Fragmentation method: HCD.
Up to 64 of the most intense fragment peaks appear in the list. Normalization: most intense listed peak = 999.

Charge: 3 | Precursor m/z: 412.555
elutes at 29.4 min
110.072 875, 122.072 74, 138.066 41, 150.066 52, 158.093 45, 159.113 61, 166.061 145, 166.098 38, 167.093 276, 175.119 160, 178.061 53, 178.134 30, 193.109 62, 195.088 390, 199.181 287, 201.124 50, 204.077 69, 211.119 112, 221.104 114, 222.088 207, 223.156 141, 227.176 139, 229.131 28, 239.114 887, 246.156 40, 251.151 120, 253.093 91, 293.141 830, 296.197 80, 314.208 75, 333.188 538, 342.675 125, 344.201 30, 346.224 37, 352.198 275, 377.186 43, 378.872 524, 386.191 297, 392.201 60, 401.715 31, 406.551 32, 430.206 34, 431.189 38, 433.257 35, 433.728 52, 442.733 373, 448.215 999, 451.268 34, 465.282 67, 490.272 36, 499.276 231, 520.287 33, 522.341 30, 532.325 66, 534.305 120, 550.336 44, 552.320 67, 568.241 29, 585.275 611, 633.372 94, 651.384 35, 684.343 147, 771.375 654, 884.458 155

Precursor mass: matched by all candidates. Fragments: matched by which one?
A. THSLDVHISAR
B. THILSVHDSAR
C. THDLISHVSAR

THILSVHDSAR, candidate B.

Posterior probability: 99%
Explained peaks: 175.119 y1; 246.156 y2; 333.188 y3; 448.215 y4; 585.275 y5; 293.141 y5(2+); 684.343 y6; 342.675 y6(2+); 771.375 y7; 386.191 y7(2+); 884.458 y8; 442.733 y8(2+); 499.276 y9(2+); 378.872 y10(3+); 239.114 b2; 352.198 b3; 465.282 b4; 552.320 b5; 651.384 b6; 158.093 y1-17; 229.131 y2-17; 430.206 y4-18; 431.189 y4-17; 377.186 y7-18(2+); 433.728 y8-18(2+); 490.272 y9-18(2+); 221.104 b2-18; 534.305 b5-18; 633.372 b6-18; 211.119 a2; 406.551 prec-18(3+); 199.181 int(IL-28); 201.124 int(LS); 223.156 int(HI-28); 227.176 int(IL); 251.151 int(HI); 253.093 int(HD); 296.197 int(ILS-18); 314.208 int(ILS); 451.268 int(HILS); 110.072 immonium H